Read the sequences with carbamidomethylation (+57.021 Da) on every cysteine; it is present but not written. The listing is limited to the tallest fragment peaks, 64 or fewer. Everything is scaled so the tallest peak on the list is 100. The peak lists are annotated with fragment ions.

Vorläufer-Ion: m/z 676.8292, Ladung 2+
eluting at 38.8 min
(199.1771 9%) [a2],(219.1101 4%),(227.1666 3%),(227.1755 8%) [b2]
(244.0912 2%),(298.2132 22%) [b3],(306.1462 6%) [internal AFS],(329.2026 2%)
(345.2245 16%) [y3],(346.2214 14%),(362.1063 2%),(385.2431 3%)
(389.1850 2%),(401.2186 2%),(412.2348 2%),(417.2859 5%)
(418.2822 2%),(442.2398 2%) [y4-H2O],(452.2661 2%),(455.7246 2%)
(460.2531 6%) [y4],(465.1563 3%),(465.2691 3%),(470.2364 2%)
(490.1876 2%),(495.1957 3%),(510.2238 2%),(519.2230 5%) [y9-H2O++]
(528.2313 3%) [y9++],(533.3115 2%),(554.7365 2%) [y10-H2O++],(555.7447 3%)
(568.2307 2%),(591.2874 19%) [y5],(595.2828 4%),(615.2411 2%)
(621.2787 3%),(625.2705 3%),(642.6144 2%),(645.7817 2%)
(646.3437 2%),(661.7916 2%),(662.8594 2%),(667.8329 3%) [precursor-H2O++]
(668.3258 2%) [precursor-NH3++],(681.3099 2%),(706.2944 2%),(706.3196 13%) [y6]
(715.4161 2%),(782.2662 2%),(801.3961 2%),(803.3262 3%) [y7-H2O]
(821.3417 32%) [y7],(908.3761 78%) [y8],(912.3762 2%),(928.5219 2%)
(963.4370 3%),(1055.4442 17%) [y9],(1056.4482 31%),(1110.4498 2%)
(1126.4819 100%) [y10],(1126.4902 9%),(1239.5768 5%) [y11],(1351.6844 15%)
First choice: LIAFSDDMDGLR, secure
Modified residues: none; Molecular formula: C58H93N15O20S; Monoisotopic mass: 1351.6442 Da; Precursor mass error: -0.3 ppm; Explained intensity: 68%; Source protein: Lysine--tRNA ligase (lysS, B8GXH3); Taxon: Caulobacter vibrioides; Order taken from the database: G10-R12

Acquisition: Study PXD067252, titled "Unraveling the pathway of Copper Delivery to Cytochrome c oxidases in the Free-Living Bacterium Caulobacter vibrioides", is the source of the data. The sample was sourced from Caulobacter vibrioides NA1000. Conditions of this sample: strain: NA1000; material: whole cells. Proteolysis was carried out with trypsin. Tandem mass spectra were obtained on timsTOF Pro.